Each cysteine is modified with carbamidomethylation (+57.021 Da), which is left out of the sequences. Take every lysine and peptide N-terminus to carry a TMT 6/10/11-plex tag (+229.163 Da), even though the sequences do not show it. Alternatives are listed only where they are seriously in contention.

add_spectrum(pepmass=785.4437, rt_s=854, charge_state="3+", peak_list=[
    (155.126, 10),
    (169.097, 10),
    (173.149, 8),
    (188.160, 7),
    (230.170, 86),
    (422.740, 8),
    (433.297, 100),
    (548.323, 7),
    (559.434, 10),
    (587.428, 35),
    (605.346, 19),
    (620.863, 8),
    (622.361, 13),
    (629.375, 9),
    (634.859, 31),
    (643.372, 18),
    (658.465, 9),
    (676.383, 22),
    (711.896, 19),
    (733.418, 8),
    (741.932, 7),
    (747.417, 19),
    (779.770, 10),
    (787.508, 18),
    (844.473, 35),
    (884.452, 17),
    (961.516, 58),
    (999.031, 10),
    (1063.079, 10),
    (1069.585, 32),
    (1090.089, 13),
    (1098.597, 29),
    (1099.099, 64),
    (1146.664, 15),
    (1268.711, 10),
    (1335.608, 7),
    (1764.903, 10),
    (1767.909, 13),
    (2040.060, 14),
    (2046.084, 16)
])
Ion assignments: {"y2": 433.297, "y3": 548.323, "y4": 605.346, "y5": 676.383, "y6": 747.417, "y7": 844.473, "y7++": 422.740, "y10": 1069.585, "y19++": 884.452, "b1": 587.428, "b2": 658.465, "b3": 787.508, "b10++": 643.372, "b18++": 961.516, "b10-NH3": 1268.711, "b10-NH3++": 634.859, "b12-NH3++": 711.896, "a1": 559.434, "p-NH3+++": 779.770, "AP internal": 169.097, "tag ion": 230.170}
Top candidate: KAEGGGGGGRPGAPAAGDGK, 99%
Chemical formula: C91[13C]12H171N28[15N]3O31; Matched intensity: 68%; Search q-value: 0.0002; Measured neutral mass: 2353.309 Da; Residues the ladder does not order: G4-R10, P11-A13, G19-K20

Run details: The material is from Homo sapiens. Proteins were proteolysed with trypsin. Data were collected with HCD fragmentation on Q Exactive HF.